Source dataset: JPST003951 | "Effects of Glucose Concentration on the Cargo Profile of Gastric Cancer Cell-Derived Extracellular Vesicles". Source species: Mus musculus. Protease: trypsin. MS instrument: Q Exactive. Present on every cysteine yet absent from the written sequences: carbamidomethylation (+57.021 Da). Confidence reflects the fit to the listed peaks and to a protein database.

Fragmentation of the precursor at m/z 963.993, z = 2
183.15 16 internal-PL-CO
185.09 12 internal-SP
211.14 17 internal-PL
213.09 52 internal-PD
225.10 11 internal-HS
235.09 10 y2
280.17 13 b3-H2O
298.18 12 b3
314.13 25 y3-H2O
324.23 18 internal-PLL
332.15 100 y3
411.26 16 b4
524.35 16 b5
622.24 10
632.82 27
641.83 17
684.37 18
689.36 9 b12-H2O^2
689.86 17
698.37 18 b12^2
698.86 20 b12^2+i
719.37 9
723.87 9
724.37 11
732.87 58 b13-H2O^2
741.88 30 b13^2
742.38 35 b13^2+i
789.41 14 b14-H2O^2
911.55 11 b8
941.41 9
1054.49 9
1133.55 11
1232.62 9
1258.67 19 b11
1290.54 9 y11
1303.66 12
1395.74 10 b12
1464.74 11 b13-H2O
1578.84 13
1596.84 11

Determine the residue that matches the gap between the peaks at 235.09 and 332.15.
Here the gap is 97.06, a match for proline (P) with its residue mass of 97.05.

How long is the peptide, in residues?
A total of 17 residues.

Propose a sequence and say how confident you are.
LSPLLLHHTMDHSIPDT
Probability correct: 99%

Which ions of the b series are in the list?
b3, b4, b5, b8, b11, b12 and b13.

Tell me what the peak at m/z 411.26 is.
mz=411.26; ion=b4; description=the first 4 residues (LSPL), charge 1+